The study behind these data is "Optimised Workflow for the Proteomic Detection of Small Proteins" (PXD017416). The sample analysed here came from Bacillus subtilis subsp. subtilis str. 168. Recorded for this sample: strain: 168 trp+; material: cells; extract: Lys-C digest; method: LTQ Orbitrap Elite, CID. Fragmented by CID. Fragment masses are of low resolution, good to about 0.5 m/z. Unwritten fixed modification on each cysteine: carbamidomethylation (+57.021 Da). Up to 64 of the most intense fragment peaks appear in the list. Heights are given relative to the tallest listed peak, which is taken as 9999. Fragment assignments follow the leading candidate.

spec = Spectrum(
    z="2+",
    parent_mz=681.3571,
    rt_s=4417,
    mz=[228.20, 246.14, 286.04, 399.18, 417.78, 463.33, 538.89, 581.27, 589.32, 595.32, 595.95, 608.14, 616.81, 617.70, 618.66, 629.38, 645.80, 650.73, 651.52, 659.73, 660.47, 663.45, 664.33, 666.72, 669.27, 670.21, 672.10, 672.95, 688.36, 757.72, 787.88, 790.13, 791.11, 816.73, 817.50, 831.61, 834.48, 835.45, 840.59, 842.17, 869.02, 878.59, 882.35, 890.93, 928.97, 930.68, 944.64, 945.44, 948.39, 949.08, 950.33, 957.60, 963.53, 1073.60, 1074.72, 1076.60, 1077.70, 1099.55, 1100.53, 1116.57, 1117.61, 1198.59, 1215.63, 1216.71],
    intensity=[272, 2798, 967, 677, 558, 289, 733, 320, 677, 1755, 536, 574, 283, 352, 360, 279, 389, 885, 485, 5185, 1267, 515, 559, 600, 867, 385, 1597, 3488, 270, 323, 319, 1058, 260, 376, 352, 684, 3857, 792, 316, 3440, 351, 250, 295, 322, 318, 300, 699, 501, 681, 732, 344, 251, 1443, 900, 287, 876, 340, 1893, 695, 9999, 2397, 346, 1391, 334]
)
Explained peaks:
  246.14 y2
  581.27 y5
  834.48 y7
  417.78 y7(2+)
  963.53 y8
  1076.60 y9
  538.89 y9(2+)
  595.32 y10(2+)
  286.04 b2
  399.18 b3
  1116.57 b9
  1215.63 b10
  228.20 y2-H2O
  1099.55 b9-NH3
  1198.59 b10-NH3
  672.10 parent-H2O(2+)
  835.45 y7 M+1
  1077.70 y9 M+1
  1100.53 b9-NH3 M+1
  1117.61 b9 M+1
  1216.71 b10 M+1
Top candidate: [Carbamyl]-EILEPRGYDVK
Estimated probability: 90%
PTMs: carbamylation on the N-terminus
Chemical formula: C60H96N16O20
Monoisotopic mass: 1360.6987 Da
Mass error: +0.7 ppm
Intensity explained: 52%
Species: Bacillus subtilis